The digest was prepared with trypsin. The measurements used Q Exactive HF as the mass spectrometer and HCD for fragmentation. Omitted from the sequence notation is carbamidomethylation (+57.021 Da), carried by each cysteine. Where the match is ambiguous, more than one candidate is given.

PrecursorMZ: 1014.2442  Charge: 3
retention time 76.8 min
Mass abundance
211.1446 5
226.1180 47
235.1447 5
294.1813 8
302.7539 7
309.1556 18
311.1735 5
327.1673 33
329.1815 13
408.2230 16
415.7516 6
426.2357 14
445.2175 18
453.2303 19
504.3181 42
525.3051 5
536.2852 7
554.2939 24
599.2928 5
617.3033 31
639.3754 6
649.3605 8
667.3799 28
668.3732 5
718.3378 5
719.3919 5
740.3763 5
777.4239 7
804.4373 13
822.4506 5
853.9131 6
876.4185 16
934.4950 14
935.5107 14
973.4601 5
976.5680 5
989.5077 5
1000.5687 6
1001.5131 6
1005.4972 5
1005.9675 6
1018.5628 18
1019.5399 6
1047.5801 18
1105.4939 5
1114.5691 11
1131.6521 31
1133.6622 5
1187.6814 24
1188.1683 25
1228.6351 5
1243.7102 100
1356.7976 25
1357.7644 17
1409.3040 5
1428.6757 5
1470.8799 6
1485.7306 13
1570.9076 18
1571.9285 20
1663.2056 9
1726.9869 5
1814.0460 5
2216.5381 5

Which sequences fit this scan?
PQTVQIPVIGGHSGVTILPVLSQSQPLFK - 0.99

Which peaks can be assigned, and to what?
1243.71 is y11, 226.12 is b2, 504.32 is y4, 327.17 is b3, 667.38 is b6, 1356.80 is y12, 1187.68 is y23²⁺, 554.29 is b5, 309.16 is b3-H2O, 1047.58 is y9, 1570.91 is y14, 1357.76 is y26²⁺, 408.22 is b4-H2O, 426.24 is b4, 934.50 is y8, 329.18 is internal QTV, 294.18 is y2, 649.36 is b6-H2O, 777.42 is b16-H2O²⁺, 536.29 is b5-H2O, 311.17 is internal QTV-H2O, 976.57 is b9, 1726.99 is y16, 525.31 is internal PVLSQ, 1814.05 is y17, 211.14 is internal IP